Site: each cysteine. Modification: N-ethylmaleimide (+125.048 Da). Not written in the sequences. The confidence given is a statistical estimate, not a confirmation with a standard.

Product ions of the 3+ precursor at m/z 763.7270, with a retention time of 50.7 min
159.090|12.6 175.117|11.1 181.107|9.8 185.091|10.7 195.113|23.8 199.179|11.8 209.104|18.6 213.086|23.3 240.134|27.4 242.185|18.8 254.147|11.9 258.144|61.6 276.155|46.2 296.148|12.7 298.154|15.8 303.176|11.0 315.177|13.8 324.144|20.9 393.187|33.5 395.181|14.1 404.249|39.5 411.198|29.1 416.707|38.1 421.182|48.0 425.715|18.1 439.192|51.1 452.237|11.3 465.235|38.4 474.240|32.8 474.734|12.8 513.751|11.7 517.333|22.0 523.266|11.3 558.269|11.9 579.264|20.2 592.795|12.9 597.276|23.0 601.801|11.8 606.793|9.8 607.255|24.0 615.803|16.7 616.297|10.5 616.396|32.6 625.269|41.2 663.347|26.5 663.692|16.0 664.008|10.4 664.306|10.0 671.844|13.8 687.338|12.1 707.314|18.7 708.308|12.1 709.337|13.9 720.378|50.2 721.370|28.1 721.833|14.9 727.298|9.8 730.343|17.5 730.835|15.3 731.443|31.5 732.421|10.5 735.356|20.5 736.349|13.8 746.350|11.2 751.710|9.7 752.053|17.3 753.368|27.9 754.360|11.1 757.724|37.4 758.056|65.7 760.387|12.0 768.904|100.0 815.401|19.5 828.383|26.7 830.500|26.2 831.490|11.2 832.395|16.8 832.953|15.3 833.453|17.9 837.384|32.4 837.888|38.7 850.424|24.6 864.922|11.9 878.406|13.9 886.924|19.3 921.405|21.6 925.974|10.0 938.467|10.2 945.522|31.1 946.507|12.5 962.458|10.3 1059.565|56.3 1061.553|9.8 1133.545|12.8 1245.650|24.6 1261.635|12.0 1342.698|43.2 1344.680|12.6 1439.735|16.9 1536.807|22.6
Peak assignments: 276.155 is y2 | 404.249 is y3 | 517.333 is y4 | 616.396 is y5 | 731.443 is y6 | 830.500 is y7 | 945.522 is y8 | 1059.565 is y9 | 1245.650 is y10 | 1342.698 is y11 | 671.844 is y11++ | 1439.735 is y12 | 720.378 is y12++ | 1536.807 is y13 | 768.904 is y13++ | 832.953 is y14++ | 439.192 is b4 | 625.269 is b5 | 753.368 is b6 | 850.424 is b7 | 425.715 is b7++ | 474.240 is b8++ | 615.803 is b10++ | 730.343 is b12++ | 837.384 is b14++ | 886.924 is b15++ | 258.144 is y2-H2O | 663.347 is y11-NH3++ | 760.387 is y13-NH3++ | 213.086 is b2-H2O | 421.182 is b4-H2O | 607.255 is b5-H2O | 735.356 is b6-H2O | 736.349 is b6-NH3 | 832.395 is b7-H2O | 416.707 is b7-H2O++ | 465.235 is b8-H2O++ | 513.751 is b9-H2O++ | 606.793 is b10-H2O++ | 664.306 is b11-NH3++ | 721.833 is b12-NH3++ | 828.383 is b14-H2O++ | 878.406 is b15-NH3++ | 411.198 is a4 | 597.276 is a5 | 757.724 is p-H2O+++ | 758.056 is p-NH3+++ | 181.107 is int AH-CO | 195.113 is int PP | 209.104 is int AH | 242.185 is int LK | 296.148 is int HW-CO | 324.144 is int HW | 395.181 is int AHW | 452.237 is int HWK | 707.314 is int PPPWND | 727.298 is int PWNDVD | 159.090 is imm. W | 833.453 is y14++ M+1 | 837.888 is b14++ M+1
Top candidate: ETAHWKPPPWNDVDVLKEK - 0.99
Modifications: none
Elemental formula: C106H157N27O30
Calculated monoisotopic mass: 2288.1590 Da
Precursor mass error: +0.1 ppm
Matched intensity: 75%
Cleavages seen: 14 of 18
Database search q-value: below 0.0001
Precursor neutral mass: 2288.159 Da
Residues whose order the peaks leave open: E1-H4, E18-K19

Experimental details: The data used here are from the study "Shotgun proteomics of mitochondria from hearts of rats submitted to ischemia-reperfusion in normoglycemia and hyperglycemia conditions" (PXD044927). This one is from Rattus norvegicus. Mitochondria isolated from perfused hearts; proteins briefly run into SDS-PAGE, single band excised, trypsin digested; label-free LC-MS/MS on Q Exactive HF. Sample conditions: material: cardiac mitochondria; treatment: ex vivo ischemia-reperfusion; medium: hyperglycemic Krebs-Henseleit buffer. Proteolytic enzyme: trypsin. Which instrument? Q Exactive HF.